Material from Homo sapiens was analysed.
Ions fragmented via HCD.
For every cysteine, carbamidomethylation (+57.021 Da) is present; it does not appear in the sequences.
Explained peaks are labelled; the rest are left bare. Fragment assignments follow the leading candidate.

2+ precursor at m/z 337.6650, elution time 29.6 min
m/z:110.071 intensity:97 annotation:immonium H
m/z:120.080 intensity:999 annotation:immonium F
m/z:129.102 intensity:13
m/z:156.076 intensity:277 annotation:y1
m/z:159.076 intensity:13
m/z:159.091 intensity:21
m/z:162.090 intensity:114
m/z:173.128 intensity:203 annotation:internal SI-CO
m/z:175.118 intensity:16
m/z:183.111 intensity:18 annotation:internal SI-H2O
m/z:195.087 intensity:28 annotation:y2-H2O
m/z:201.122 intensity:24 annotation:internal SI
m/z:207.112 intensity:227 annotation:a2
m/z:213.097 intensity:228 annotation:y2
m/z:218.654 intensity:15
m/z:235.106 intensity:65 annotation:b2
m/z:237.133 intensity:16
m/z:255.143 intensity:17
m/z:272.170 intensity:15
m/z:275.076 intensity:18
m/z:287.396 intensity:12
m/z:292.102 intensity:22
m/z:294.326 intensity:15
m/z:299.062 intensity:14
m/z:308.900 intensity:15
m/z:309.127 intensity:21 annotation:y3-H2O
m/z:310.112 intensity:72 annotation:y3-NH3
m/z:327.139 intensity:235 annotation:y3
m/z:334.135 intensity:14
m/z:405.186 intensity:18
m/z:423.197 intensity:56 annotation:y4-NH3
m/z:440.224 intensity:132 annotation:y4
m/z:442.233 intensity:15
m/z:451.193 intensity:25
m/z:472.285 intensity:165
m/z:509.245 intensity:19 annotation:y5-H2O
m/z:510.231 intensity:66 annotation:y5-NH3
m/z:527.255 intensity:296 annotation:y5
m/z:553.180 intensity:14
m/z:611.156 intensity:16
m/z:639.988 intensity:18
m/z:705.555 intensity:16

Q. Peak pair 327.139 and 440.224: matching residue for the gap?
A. It works out to 113.085, which fits leucine or isoleucine (L/I) (residue mass 113.084).

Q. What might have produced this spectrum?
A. {"FSINGH": "99%"}

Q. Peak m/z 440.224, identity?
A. What appears at m/z 440.224 is y4, namely the last 4 residues (INGH), charge 1+.

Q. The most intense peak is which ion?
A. m/z: 120.080 | Ion: immonium F | Description: the immonium ion of phenylalanine

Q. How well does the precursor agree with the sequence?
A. The m/z should be 337.6665 in theory, so the error is -4.3 ppm.

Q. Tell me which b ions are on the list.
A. b2.